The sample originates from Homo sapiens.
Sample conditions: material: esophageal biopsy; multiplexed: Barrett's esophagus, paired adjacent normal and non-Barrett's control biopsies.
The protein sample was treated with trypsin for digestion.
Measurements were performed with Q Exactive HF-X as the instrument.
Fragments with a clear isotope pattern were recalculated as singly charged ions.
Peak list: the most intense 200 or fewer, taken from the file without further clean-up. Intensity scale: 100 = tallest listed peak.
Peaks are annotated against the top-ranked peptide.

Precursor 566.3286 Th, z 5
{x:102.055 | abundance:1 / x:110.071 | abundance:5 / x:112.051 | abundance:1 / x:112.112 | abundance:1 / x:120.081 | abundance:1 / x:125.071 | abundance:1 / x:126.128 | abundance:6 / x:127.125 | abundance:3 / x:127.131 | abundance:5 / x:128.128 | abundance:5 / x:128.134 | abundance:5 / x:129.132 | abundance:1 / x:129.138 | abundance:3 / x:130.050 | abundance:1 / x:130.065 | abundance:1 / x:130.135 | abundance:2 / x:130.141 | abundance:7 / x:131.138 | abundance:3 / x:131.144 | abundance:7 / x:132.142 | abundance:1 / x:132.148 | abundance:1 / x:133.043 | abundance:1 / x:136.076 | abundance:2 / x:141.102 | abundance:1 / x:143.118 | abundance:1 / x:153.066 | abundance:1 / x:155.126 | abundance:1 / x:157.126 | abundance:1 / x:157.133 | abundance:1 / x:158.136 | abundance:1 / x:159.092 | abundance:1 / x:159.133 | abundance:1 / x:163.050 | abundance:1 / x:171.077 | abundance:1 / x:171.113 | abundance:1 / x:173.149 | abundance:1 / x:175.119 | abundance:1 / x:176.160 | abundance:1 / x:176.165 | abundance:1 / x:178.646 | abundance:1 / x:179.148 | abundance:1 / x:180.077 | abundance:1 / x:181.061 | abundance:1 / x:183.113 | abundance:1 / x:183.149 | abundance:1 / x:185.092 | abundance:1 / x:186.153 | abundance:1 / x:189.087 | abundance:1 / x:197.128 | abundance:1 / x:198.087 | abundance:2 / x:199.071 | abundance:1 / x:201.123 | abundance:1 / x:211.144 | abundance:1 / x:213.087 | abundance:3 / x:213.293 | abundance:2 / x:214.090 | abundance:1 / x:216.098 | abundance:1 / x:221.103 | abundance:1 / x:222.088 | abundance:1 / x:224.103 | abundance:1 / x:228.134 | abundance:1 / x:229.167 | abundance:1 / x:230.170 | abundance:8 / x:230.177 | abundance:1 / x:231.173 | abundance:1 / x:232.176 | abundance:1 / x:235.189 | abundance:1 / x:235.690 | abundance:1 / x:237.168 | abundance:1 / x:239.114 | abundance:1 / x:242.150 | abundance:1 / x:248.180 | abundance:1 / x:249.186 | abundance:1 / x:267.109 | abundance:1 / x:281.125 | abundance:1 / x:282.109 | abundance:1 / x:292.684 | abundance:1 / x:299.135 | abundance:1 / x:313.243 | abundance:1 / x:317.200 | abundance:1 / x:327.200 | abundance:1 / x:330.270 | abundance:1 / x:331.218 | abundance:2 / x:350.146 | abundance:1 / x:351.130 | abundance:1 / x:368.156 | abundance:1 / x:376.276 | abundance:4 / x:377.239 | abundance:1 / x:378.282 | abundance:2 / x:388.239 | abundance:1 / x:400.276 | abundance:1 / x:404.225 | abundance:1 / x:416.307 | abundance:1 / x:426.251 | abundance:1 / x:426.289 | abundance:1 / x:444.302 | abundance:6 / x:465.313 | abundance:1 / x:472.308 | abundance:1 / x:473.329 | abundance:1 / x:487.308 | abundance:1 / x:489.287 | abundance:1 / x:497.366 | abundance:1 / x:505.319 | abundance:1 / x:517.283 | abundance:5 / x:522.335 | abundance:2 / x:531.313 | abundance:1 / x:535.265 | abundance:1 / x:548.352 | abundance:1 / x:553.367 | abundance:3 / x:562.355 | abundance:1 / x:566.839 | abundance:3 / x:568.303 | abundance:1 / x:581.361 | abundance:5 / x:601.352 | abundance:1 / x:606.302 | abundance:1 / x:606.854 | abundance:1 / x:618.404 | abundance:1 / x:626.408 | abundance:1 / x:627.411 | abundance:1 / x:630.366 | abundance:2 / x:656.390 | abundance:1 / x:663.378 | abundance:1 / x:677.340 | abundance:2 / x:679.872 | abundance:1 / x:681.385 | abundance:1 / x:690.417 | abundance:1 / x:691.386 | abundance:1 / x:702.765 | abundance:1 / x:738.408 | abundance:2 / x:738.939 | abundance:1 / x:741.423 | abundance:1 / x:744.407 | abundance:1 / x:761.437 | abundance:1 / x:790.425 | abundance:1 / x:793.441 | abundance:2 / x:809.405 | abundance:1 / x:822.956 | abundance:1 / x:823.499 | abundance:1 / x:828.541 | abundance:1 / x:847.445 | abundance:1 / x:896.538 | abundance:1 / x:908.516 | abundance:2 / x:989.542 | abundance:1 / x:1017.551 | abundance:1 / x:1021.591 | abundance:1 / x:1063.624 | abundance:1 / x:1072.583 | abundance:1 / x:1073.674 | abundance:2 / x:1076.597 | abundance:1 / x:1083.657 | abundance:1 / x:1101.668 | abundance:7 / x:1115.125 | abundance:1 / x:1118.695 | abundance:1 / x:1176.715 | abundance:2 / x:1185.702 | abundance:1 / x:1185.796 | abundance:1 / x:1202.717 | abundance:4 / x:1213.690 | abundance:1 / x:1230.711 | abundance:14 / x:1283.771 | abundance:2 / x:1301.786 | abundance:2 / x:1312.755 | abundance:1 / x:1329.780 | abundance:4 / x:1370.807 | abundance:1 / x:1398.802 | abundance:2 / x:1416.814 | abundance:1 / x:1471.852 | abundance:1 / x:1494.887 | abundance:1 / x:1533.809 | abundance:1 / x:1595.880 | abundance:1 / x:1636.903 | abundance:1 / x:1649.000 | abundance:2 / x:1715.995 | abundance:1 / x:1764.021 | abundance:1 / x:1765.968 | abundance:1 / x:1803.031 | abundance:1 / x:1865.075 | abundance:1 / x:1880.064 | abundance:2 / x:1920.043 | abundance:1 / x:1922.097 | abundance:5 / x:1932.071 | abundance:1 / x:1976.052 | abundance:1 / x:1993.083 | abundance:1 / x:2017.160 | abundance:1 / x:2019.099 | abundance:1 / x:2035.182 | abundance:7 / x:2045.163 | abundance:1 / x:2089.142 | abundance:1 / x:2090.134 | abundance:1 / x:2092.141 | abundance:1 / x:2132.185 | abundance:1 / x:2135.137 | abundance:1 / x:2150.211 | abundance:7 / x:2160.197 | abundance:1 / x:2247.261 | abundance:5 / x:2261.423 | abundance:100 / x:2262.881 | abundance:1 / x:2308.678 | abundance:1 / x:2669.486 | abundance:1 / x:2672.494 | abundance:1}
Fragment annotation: 376.276 y1 | 562.355 y2 | 690.417 y3 | 1176.715 y5 | 1649.000 y7 | 1764.021 y8 | 1865.075 y9 | 1922.097 y10 | 2035.182 y11 | 2150.211 y12 | 2247.261 y13 | 331.218 b1 | 444.302 b2 | 581.361 b3 | 793.441 b5 | 2017.160 y11-H2O | 2132.185 y12-H2O | 1115.125 y13-H2O 2+ | 426.289 b2-H2O | 416.307 a2 | 553.367 a3 | 350.146 int(HPD) | 102.055 imm(E) | 110.071 imm(H) | 159.092 imm(W) | 230.170 tag ion | 126.128 reporter ion | 127.125 reporter ion | 127.131 reporter ion | 128.128 reporter ion | 128.134 reporter ion | 129.132 reporter ion | 129.138 reporter ion | 130.135 reporter ion | 130.141 reporter ion | 131.138 reporter ion | 131.144 reporter ion | 132.142 reporter ion iso1 | 132.148 reporter ion iso1 | 231.173 tag ion iso1 | 232.176 tag ion iso2
Potential peptides:
- [+229.1629]-TLHPDLGTDK[+229.1629]DK[+229.1629]EQWK[+229.1629] [high, 99%]
Modifications: a TMT 6/10/11-plex tag on the N-terminus, a TMT 6/10/11-plex tag on K10, a TMT 6/10/11-plex tag on K12 and a TMT 6/10/11-plex tag on K16
Error: +0.5 ppm
Explained intensity: 34%
Bond coverage: 13 of 15
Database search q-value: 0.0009
Species: Homo sapiens
Neutral mass: 2826.607 Da